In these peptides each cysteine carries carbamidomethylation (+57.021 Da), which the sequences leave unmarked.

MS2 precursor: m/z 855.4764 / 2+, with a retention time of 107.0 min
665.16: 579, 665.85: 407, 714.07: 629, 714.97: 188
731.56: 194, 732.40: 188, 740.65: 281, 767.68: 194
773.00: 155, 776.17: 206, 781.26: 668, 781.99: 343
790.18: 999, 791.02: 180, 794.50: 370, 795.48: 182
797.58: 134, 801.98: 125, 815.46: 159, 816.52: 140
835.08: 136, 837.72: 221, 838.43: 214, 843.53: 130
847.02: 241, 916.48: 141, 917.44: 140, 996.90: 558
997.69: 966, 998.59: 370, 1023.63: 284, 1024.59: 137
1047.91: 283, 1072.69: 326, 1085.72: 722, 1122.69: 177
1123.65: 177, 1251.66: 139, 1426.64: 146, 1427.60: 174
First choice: KIGPEGLVTQVENGGVL (probable, 90%)
Formula: C75H128N20O25 | Calculated monoisotopic mass: 1708.9359 Da | Explained intensity: 22% | Cleavages seen: 6 of 16 | Observed mass: 1708.938 Da | Peptide ends: one end was not made by the enzyme
Peak annotations: b16²⁺ = 790.18, b8 = 794.50, b8 isotope = 795.48, y8 = 815.46, y9 = 916.48, b10 = 1023.63, b10 isotope = 1024.59, b11 = 1122.69, b12 = 1251.66

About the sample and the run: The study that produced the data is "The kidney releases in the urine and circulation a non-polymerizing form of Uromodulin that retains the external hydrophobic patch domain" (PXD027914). Species: Homo sapiens. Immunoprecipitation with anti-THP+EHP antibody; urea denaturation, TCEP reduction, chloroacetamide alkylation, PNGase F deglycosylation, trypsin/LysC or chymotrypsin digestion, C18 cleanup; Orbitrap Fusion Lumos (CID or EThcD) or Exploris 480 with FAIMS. The sample: method: Orbitrap Fusion Lumos, chymotrypsin digest, CID. The enzyme used for digestion was chymotrypsin. Peptide fragmentation: CID. Fragment masses are of low resolution, good to about 0.5 m/z.